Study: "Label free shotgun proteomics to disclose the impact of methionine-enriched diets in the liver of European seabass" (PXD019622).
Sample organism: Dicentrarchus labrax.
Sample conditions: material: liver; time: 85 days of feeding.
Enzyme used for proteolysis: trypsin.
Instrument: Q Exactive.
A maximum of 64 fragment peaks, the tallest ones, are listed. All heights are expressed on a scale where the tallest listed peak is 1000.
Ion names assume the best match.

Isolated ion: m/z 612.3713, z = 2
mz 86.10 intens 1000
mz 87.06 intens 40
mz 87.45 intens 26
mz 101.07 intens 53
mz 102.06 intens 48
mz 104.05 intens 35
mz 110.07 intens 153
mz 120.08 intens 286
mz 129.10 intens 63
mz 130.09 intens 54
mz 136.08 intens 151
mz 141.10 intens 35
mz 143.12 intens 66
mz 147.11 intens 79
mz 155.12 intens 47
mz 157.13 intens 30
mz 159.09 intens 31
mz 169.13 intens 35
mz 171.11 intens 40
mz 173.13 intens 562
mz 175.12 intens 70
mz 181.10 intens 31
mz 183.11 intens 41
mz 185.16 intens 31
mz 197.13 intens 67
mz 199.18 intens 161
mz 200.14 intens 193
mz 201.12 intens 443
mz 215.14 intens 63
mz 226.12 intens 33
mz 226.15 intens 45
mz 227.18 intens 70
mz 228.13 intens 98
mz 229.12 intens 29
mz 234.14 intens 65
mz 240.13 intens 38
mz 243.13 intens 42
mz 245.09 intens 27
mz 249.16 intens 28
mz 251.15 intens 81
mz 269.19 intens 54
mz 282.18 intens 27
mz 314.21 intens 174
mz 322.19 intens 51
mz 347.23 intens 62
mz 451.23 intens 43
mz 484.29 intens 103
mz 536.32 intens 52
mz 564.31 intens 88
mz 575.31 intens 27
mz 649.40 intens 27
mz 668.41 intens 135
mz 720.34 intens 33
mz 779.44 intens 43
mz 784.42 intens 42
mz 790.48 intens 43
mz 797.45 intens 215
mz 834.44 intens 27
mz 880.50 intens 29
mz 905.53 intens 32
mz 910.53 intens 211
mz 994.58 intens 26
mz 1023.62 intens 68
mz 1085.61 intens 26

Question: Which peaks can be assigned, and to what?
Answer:
- 86.10: imm L/I
- 173.13: a2
- 201.12: b2
- 797.45: y7
- 910.53: y8
- 314.21: b3
- 199.18: int(LL-CO)
- 110.07: imm H
- 668.41: y6
- 484.29: y4
- 251.15: int(LH)
- 147.11: y1
- 227.18: int(LL)
- 1023.62: y9
- 234.14: y2
- 129.10: y1-H2O
- 215.14: int(LE-CO)
- 347.23: y3
- 130.09: y1-NH3
- 322.19: int(ALH)
- 102.06: imm E
- 779.44: y7-H2O
- 451.23: int(EALH)
- 243.13: int(LE)
- 183.11: b2-H2O

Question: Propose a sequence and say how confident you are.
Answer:
1) SLLLEALHLSK | 99%

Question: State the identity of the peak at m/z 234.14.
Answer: m/z 234.14 corresponds to y2, i.e. the last 2 residues (SK), charge 1+.

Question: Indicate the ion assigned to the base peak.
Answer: The identity of the m/z 86.10 peak is imm L/I: the immonium ion of leucine or isoleucine.

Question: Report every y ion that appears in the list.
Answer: y1, y2, y3, y4, y6, y7, y8 and y9.